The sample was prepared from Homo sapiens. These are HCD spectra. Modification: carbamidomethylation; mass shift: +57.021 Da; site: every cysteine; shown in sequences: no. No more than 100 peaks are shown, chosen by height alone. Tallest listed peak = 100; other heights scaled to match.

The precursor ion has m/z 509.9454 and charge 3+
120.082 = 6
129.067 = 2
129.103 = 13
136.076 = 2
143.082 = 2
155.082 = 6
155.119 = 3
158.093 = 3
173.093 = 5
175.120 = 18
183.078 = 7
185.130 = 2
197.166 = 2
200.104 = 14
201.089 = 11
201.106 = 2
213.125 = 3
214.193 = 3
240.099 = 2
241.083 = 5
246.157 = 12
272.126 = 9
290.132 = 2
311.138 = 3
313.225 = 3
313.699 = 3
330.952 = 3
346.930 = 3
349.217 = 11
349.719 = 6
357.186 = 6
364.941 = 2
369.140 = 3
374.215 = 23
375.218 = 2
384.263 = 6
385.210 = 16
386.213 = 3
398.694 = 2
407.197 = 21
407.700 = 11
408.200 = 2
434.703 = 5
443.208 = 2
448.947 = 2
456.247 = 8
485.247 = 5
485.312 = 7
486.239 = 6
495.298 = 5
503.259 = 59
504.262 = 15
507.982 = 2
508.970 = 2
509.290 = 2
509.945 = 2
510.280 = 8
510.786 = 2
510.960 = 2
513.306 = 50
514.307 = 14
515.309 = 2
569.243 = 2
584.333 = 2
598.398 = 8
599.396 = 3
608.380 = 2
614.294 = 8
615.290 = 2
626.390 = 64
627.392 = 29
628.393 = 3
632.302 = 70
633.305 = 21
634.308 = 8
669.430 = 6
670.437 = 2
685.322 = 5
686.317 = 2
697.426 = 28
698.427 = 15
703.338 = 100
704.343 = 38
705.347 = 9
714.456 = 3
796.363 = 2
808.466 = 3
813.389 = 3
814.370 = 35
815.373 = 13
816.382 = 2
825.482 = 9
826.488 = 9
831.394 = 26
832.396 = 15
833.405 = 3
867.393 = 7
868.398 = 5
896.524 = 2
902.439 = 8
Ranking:
1. KIAAEIAQAEEQAR [very high]
Modifications: none; Elemental formula: C64H110N20O23; Calculated mass: 1526.8053 Da; Matched intensity: 88%; Neutral mass: 1526.814 Da; Stretches of unproven order: K1-A3
Explained peaks:
int. AA: 143.08
y1-NH3: 158.09
int. AE-CO: 173.09
y1: 175.12
int. AE-H2O: 183.08
int. IA: 185.13
int. AQ: 200.10
int. AE: 201.09
int. AQ M+1: 201.11
a2: 214.19
y2: 246.16
int. AAE: 272.13
b3: 313.23
b6(2+): 313.70
b7(2+): 349.22
b7(2+) M+1: 349.72
y3-NH3: 357.19
y3: 374.22
y3 M+1: 375.22
b4: 384.26
int. IAAE: 385.21
int. IAAE M+1: 386.21
y7-H2O(2+): 407.20
y7-H2O(2+) M+1: 407.70
y7-H2O(2+) M+2: 408.20
y8-NH3(2+): 443.21
y4-H2O: 485.25
a5: 485.31
b5-H2O: 495.30
y4: 503.26
y4 M+1: 504.26
p(3+): 509.95
b5: 513.31
b5 M+1: 514.31
b5 M+2: 515.31
a6: 598.40
a6 M+1: 599.40
b6-H2O: 608.38
y5-H2O: 614.29
b6: 626.39
b6 M+1: 627.39
b6 M+2: 628.39
y5: 632.30
y5 M+1: 633.31
y5 M+2: 634.31
a7: 669.43
a7 M+1: 670.44
y6-H2O: 685.32
y6-NH3: 686.32
b7: 697.43
b7 M+1: 698.43
y6: 703.34
y6 M+1: 704.34
y6 M+2: 705.35
b8-NH3: 808.47
y7-H2O: 813.39
y7-NH3: 814.37
y7-NH3 M+1: 815.37
y7-NH3 M+2: 816.38
b8: 825.48
b8 M+1: 826.49
y7: 831.39
y7 M+1: 832.40
y7 M+2: 833.41
b9: 896.52
y8: 902.44